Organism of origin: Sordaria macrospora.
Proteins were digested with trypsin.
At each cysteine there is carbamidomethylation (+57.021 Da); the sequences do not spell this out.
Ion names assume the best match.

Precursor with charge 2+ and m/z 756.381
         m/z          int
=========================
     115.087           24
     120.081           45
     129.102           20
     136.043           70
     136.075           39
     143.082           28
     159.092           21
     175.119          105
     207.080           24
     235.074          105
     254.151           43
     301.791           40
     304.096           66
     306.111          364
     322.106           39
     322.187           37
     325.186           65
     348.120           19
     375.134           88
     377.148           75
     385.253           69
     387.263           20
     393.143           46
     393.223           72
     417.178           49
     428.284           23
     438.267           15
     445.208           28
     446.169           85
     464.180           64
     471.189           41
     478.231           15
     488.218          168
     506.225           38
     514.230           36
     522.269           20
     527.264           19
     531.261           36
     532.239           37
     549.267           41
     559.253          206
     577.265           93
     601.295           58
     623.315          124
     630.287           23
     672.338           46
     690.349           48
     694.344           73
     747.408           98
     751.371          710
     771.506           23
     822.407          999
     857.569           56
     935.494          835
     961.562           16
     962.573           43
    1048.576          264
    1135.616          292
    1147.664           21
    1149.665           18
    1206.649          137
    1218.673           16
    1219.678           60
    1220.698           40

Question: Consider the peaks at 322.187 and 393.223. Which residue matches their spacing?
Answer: Difference 71.036, in line with alanine (A) (residue mass 71.037).

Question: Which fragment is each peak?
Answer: a2 (115.087) | imm. F (120.081) | b2 (143.082) | y1 (175.119) | int(AM(diox)-CO) (207.080) | int(AM(diox)) (235.074) | int(M(diox)AS-H2O) (304.096) | b3 (306.111) | int(M(diox)AS) (322.106) | y2 (322.187) | b4 (377.148) | int(AM(diox)AS) (393.143) | y3 (393.223) | b5-H2O (446.169) | b5 (464.180) | y4 (522.269) | a6 (549.267) | b6-H2O (559.253) | b6 (577.265) | y5 (623.315) | b7-H2O (672.338) | b7 (690.349) | y6 (694.344) | y7 (751.371) | y8 (822.407) | y9 (935.494) | y10 (1048.576) | y11 (1135.616) | y12 (1206.649)

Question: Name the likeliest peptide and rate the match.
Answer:
1. AAM(diox)ASLIAGATEAFR (good, 90%)

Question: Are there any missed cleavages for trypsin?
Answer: Missed sites: 0.

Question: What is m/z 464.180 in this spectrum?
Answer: It is b5 at m/z 464.180: the first 5 residues (AAMAS), charge 1+.